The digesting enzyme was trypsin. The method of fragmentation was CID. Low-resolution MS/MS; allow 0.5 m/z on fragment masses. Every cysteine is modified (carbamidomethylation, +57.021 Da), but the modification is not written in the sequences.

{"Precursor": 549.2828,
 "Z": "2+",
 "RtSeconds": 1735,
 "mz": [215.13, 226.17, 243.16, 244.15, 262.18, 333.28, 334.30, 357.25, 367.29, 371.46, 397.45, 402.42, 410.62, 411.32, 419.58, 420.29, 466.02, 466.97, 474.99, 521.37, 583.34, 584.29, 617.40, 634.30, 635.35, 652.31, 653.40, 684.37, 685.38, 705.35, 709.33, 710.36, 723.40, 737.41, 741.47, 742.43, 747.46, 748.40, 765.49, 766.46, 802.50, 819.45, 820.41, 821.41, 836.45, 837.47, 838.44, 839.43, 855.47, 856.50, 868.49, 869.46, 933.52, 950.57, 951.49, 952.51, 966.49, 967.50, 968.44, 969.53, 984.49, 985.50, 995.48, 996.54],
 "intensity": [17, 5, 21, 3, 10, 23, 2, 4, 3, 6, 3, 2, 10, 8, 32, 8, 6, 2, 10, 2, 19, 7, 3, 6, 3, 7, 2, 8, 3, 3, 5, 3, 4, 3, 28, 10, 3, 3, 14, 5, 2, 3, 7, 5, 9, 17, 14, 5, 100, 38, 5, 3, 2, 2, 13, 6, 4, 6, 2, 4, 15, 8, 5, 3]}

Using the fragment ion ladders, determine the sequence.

The precursor at m/z 549.2828 with charge 2+ has a neutral mass of 1096.551 Da.

From the C-terminus, the y series, with water plus one proton (19.018) as its origin:
y2 262.18: +243.16 = perhaps D + K/Q, or E + N, or G + W, or R + S (order unknown)
y3 333.28: +71.10 = A
y5 583.34: +250.06 = perhaps H + L/I, or S + Y (order unknown)
y6 684.37: +101.03 = T
y7 741.47: +57.10 = G
y8 855.47: +114.00 = N
y9 984.49: +129.02 = E
From the final y ion to the whole peptide (MH+): 113.07 = L/I

The b ions, taken from the N-terminus, build up from a proton (1.007):
b2 243.16: +242.15 = perhaps E + L/I, or K/Q + N (order unknown)
b3 357.25: +114.09 = N
b? 652.31: +295.06 = an unassigned stretch
b? 765.49: +113.18 = L/I
b? 836.45: +70.96 = A
b? 951.49: +115.04 = D
From the last b ion to the whole peptide (MH+, less water): 128.06 = K/Q

Across the two ladders, b 652.31 to the complement of y 583.34: 137.08 = H

The assignment is IENGTHIADK, and calculation gives its mass as 1096.551 Da. The masses do not tell L from I or K from Q, so that choice is not read from the ladders.

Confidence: confident
What each peak is:
m/z 215.13: a2
m/z 243.16: b2
m/z 262.18: y2
m/z 333.28: y3
m/z 357.25: b3
m/z 419.58: y8-H2O(2+)
m/z 583.34: y5
m/z 584.29: y5 M+1
m/z 634.30: b6-H2O
m/z 652.31: b6
m/z 653.40: b6 M+1
m/z 684.37: y6
m/z 685.38: y6 M+1
m/z 723.40: y7-H2O
m/z 737.41: a7
m/z 741.47: y7
m/z 742.43: y7 M+1
m/z 747.46: b7-H2O
m/z 765.49: b7
m/z 766.46: b7 M+1
m/z 819.45: b8-NH3
m/z 836.45: b8
m/z 837.47: y8-H2O
m/z 855.47: y8
m/z 856.50: y8 M+1
m/z 933.52: b9-H2O
m/z 951.49: b9
m/z 952.51: b9 M+1
m/z 966.49: y9-H2O
m/z 967.50: y9-NH3
m/z 968.44: y9-NH3 M+1
m/z 984.49: y9
m/z 985.50: y9 M+1